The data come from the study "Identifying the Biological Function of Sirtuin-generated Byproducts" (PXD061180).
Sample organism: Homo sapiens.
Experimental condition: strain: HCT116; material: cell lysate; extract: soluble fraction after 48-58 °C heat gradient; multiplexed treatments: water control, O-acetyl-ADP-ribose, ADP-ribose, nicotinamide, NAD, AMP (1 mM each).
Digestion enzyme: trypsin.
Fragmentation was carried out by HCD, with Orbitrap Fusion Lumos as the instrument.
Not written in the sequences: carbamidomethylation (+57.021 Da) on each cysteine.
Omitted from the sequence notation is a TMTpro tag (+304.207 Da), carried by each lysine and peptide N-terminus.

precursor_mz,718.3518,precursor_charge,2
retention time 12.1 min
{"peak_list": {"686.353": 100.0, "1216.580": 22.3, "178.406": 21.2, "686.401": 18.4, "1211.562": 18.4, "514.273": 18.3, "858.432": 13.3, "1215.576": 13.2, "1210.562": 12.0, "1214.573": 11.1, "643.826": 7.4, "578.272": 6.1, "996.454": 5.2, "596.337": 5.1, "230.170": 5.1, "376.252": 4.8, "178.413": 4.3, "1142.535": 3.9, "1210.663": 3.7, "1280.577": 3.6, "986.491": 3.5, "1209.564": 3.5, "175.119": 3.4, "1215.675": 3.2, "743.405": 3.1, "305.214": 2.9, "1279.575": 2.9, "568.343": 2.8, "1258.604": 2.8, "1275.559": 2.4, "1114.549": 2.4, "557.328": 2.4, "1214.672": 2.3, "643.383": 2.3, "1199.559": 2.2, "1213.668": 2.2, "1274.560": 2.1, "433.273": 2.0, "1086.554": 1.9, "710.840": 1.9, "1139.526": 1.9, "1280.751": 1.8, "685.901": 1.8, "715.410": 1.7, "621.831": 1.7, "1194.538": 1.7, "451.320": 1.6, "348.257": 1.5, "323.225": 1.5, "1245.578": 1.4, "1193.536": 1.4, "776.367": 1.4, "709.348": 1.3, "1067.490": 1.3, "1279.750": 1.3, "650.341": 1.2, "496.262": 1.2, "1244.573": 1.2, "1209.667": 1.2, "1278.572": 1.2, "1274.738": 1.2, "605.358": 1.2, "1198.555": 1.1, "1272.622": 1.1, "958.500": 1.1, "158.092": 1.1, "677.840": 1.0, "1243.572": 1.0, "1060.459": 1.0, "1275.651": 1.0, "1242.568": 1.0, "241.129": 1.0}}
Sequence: AGYFDQQM(+15.99)R, high
Chemical formula: C56[13C]7H95N15[15N]2O19S | Calculated mass: 1434.6886 Da | Precursor error: +0.3 ppm | Matched intensity: 48% | Bond coverage: 8 of 8 | Measured neutral mass: 1434.689 Da
Interpreted peaks:
| m/z | ion |
|---|---|
| 158.092 | y1-NH3 |
| 175.119 | y1 |
| 305.214 | cleaved tag |
| 348.257 | a1 |
| 376.252 | b1 |
| 433.273 | b2 |
| 514.273 | y4-CH4SO |
| 568.343 | a3 |
| 578.272 | y4 |
| 596.337 | b3 |
| 686.353 | precursor-CH4SO++ |
| 709.348 | precursor-H2O++ |
| 715.410 | a4 |
| 743.405 | b4 |
| 776.367 | y6-CH4SO |
| 858.432 | b5 |
| 958.500 | a6 |
| 986.491 | b6 |
| 996.454 | y8-CH4SO |
| 1060.459 | y8 |
| 1086.554 | a7 |
| 1114.549 | b7 |
| 1243.572 | b8-H2O |
| 1244.573 | b8-H2O 13C |
| 1245.578 | b8-H2O 13C2 |